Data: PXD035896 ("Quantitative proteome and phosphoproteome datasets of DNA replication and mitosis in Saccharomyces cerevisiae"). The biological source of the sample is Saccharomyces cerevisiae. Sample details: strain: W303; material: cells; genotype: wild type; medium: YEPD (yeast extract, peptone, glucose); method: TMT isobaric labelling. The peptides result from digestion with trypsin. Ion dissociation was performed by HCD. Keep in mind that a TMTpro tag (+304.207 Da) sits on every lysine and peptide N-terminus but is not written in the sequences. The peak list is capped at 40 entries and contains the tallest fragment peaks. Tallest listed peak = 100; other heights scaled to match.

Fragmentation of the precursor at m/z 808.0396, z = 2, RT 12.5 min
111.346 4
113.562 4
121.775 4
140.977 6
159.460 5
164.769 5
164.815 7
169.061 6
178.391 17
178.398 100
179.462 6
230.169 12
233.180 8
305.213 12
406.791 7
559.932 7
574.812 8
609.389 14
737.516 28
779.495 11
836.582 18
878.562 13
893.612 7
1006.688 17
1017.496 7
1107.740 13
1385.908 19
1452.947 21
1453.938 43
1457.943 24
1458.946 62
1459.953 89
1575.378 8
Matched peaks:
y3 +TGK 609.389
y5 +GI 779.495
y6 +V 878.562
b1 +K 737.516
b2 +V 836.582
b3 +G 893.612
b4 +I 1006.688
b5 +T 1107.740
intact tag 305.213
Interpretation: KVGITGK (0.98)
PTMs: only the fixed ones; Share of listed intensity explained: 22%; Cleavages seen: 5 of 6; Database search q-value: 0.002; Protein: Large ribosomal subunit protein eL43A (RPL43A, P0CX25); Taxon: Saccharomyces cerevisiae